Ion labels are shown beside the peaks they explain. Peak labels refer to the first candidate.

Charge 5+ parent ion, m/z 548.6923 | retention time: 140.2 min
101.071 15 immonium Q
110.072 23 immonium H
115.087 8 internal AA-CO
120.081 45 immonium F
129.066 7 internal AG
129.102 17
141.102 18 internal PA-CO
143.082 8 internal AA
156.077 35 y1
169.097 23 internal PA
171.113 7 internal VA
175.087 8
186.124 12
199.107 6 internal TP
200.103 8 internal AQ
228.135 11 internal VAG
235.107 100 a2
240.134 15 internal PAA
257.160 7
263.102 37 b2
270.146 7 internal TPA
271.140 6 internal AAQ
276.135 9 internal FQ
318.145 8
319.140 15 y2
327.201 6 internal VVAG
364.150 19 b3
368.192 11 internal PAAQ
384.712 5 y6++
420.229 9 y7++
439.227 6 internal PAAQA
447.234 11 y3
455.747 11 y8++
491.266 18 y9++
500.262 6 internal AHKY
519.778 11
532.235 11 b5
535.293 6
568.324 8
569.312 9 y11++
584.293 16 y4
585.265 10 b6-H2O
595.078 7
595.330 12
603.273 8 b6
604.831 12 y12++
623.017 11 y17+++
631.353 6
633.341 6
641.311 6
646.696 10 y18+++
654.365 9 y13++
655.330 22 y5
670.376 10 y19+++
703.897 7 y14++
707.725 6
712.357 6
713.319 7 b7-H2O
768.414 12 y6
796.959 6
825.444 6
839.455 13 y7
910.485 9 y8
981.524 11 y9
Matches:
1. DFTPAAQAAFQK(cam)VVAGVAAALAHKYH, leaning
Neutral mass: 2738.425 Da

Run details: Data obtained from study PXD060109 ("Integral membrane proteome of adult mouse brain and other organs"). Material from Mus musculus was analysed. Conditions of this sample: genotype: wild type; material: lung; extract: integral membrane fraction (carbonate-extracted); time: adult. Proteolytic enzyme: trypsin.